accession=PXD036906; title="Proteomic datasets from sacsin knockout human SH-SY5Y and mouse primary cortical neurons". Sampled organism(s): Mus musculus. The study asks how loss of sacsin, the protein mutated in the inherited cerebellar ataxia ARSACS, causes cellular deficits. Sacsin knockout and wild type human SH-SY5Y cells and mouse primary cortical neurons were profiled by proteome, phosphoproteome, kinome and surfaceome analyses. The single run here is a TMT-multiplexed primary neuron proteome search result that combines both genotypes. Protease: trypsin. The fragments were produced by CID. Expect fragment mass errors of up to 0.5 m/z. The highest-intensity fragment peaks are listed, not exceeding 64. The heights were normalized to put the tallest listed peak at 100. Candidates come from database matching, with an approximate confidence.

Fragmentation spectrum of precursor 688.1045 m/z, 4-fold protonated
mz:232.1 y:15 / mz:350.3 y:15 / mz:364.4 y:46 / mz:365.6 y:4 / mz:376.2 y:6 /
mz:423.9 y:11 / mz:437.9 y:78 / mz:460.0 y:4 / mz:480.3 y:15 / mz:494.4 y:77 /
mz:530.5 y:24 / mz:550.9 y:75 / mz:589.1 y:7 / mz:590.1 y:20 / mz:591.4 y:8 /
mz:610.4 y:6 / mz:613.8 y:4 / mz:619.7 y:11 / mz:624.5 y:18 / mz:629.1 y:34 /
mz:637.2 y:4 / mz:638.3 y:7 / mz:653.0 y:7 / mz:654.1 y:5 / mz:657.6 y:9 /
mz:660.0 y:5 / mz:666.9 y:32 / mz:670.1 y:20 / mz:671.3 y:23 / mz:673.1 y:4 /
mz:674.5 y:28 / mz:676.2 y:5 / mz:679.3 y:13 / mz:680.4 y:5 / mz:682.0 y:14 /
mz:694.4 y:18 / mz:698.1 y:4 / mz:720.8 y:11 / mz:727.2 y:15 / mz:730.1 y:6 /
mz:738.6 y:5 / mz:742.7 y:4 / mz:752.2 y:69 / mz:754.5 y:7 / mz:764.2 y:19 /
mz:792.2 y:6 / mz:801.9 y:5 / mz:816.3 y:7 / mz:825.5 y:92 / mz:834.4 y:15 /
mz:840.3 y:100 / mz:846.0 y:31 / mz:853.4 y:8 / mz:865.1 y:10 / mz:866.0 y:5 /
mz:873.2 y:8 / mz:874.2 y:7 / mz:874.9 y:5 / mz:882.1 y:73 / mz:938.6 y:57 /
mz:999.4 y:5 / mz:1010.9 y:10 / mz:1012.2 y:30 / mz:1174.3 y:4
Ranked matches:
1) [TMT6plex]-VNFHFILFN[Deamidated]NVDGHLYELDGR	95%
Modified residues: a TMT 6/10/11-plex tag on the N-terminus and deamidation on N9
Chemical formula: C125[13C]4H186N31[15N]O35
Calculated mass: 2748.3863 Da
Precursor mass error: +0.9 ppm
Protein: Ubiquitin carboxyl-terminal hydrolase isozyme L1 (Uchl1, Q9R0P9)
Organism: Mus musculus
Observed mass: 2748.389 Da
Ion assignments: 232.1: y2, 364.4: b4^2, 437.9: b5^2, 460.0: y4, 494.4: b6^2, 530.5: y9^2, 550.9: b7^2 or y14^3, 589.1: y5, 590.1: b3, 624.5: b8^2, 629.1: b14^3, 637.2: y11^2, 666.9: b15^3, 682.0: b9^2, 694.4: y12^2, 720.8: y18^3, 727.2: b4, 742.7: y13-18^2, 752.2: y6, 816.3: y14-18^2, 825.5: y14^2, 840.3: b19^3, 846.0: b12^2, 865.1: y7, 866.0: y7 iso1, 882.1: y15^2, 938.6: y16^2, 999.4: b15^2, 1012.2: y17^2, 1174.3: y10